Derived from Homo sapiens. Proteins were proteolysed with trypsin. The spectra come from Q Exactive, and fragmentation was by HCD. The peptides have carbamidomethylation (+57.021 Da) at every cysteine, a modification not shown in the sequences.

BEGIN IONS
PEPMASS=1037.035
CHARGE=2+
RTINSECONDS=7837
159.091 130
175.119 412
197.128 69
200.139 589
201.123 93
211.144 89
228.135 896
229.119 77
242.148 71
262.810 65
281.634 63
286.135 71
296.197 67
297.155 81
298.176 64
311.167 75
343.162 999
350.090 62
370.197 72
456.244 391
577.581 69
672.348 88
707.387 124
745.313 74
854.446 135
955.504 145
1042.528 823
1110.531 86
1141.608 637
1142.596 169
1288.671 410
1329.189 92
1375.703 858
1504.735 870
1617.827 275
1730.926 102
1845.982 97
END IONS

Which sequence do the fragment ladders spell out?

Given a precursor m/z of 1037.035 and a charge of 2+, the neutral mass equals 2072.055 Da.

y ions read from the C-terminal end; the starting point is water plus a proton (19.018):
y1 175.119: +156.101 = R
y ion 707.387: +532.268 = a stretch of undetermined residues
y ion 854.446: +147.059 = F
y ion 955.504: +101.058 = T
y ion 1042.528: +87.024 = S
y ion 1141.608: +99.080 = V
y ion 1288.671: +147.063 = F
y ion 1375.703: +87.032 = S
y ion 1504.735: +129.032 = E
y ion 1617.827: +113.092 = L/I
y ion 1730.926: +113.099 = L/I
Difference between MH+ and the last y ion: 342.14 = a stretch of undetermined residues

With a proton (1.007) as the starting point, the b ladder from the N-terminus reads:
b2 228.135: +227.128 = possibly A + R, or L/I + N, or Q + V (order not shown)
b3 343.162: +115.027 = D
b4 456.244: +113.082 = L/I

These singly charged ions give only part of the sequence: {227.128}DLLESFVSTF{532.268}R. Mass does not tell L from I, so L stands for either.

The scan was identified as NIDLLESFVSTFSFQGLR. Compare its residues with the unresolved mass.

227.128 = NI (calculated 227.127)
532.268 = SFQGL (calculated 532.265)
The peptide's calculated mass is 2072.058 Da.

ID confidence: 0.99
Annotation: 175.119 [y1], 200.139 [a2], 201.123 [internal ID-CO], 228.135 [b2], 229.119 [internal ID], 343.162 [b3], 456.244 [b4], 707.387 [y6], 854.446 [y7], 955.504 [y8], 1042.528 [y9], 1141.608 [y10], 1288.671 [y11], 1375.703 [y12], 1504.735 [y13], 1617.827 [y14], 1730.926 [y15]